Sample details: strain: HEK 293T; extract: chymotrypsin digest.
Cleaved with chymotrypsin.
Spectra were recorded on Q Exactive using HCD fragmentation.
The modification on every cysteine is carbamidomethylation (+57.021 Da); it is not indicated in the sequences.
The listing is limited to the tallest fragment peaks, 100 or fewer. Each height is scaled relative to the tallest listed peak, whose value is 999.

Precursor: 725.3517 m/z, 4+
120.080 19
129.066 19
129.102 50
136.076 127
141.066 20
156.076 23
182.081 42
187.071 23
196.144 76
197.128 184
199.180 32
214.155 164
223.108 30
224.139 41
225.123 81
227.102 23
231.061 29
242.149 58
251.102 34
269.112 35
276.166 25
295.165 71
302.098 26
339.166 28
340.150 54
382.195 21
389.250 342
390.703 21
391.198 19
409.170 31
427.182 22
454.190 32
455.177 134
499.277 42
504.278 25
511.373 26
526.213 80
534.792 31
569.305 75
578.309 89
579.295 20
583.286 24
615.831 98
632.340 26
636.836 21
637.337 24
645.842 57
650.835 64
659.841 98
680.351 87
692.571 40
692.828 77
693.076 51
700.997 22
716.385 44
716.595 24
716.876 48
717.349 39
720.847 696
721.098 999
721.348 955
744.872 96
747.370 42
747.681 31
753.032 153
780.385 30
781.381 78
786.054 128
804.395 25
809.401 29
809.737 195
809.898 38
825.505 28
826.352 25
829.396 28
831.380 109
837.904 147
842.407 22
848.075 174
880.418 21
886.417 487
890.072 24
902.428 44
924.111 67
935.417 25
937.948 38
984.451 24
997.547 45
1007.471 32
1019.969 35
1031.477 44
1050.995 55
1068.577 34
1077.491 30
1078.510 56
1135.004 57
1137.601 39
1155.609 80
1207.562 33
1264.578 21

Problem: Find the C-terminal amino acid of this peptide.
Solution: Leucine or isoleucine, written L/I.

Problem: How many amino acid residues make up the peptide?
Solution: 26 residues in total.

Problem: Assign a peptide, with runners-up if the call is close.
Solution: QLDDAVRPEAEGEEEGRATVNQDTRL
Probability: 99%

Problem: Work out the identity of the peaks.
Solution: int(DA) (187.071); a2 (214.155); b2-18 (224.139); b2-17 (225.123); int(PE) (227.102); int(DD) (231.061); b2 (242.149); int(DDA) (302.098); b3-18 (339.166); b3-17 (340.150); y3 (389.250); b7-18(2+) (390.703); b7-17(2+) (391.198); int(PEAE) (427.182); b4-18 (454.190); b4-17 (455.177); y4 (504.278); b5-17 (526.213); y10-18(2+) (578.309); y11(2+) (615.831); y5 (632.340); y12(2+) (680.351); y19(3+) (700.997); parent-18(4+) (720.847); parent-17(4+) (721.098); parent-17(4+) iso1 (721.348); y13(2+) (744.872); y20(3+) (753.032); b7-17 (781.381); y21(3+) (786.054); y14(2+) (809.401); y22(3+) (809.737); y14(2+) iso1 (809.898); b15-17(2+) (826.352); y15-17(2+) (829.396); y15(2+) (837.904); y23(3+) (848.075); y24(3+) (886.417); y16(2+) (902.428); y25(3+) (924.111); y17(2+) (937.948); b9-17 (1007.471); y19(2+) (1050.995); b10-17 (1078.510); b11-17 (1207.562); b12-17 (1264.578)

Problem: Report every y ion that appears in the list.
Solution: y3, y4, y5, y11, y12, y13, y14, y15, y16, y17, y19, y20, y21, y22, y23, y24 and y25.

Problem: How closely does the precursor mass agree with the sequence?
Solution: The calculated m/z comes out at 725.3511, for an error of +0.9 ppm.

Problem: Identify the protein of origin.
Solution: Aspartate--tRNA ligase, cytoplasmic (DARS1, P14868), residues 155 to 180.